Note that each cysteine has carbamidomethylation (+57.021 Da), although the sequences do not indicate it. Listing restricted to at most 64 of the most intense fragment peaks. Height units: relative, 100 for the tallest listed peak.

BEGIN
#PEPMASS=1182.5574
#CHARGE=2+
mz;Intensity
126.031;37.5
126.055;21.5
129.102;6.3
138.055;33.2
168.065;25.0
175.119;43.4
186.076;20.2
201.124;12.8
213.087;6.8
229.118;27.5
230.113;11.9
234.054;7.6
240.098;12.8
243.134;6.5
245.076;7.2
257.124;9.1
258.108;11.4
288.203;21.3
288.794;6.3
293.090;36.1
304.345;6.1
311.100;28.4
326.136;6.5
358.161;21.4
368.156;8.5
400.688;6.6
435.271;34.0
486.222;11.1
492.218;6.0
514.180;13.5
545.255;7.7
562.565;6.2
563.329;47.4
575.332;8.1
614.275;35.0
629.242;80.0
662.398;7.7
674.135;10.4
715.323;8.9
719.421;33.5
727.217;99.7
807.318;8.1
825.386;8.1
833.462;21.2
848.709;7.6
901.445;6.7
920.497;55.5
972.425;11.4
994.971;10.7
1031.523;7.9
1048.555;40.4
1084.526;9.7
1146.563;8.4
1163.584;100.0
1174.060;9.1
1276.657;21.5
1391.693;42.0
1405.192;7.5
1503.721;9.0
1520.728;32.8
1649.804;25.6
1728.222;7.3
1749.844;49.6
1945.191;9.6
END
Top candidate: DLEQQTQEDIDQSNGVQFIR isolated at M+1 [99%]
Mods: none; Chemical formula: C98H155N29O39; Calculated monoisotopic mass: 2362.1037 Da; Protein's organism: Exaiptasia diaphana; Observed mass: 2363.100 Da (M+1 peak); Residues whose order the peaks leave open: D1-L2
Annotated peaks:
175.119  y(1)
201.124  a(2)
229.118  b(2)
230.113  QT internal
240.098  EQ-H2O internal
243.134  LE internal
245.076  ED internal
257.124  QQ internal
258.108  EQ internal
288.203  y(2)
358.161  b(3)
435.271  y(3)
486.222  b(4)
563.329  y(4)
614.275  b(5)
662.398  y(5)
715.323  b(6)
719.421  y(6)
833.462  y(7)
920.497  y(8)
972.425  b(8)
994.971  y(17)-NH3 2+
1031.523  y(9)-NH3
1048.555  y(9)
1146.563  y(10)-NH3
1163.584  y(10)
1276.657  y(11)
1391.693  y(12)
1503.721  y(13)-NH3
1520.728  y(13)
1749.844  y(15)

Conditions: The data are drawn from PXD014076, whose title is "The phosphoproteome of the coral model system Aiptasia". Sampled organism(s): Exaiptasia diaphana. Conditions of this sample: material: whole anemones; extract: TiO2 phosphopeptide enrichment after high pH fractionation. Peptides were generated by digestion with trypsin. Peaks come from MaxQuant's processed lists, in which most multiply charged fragments are given as 1+.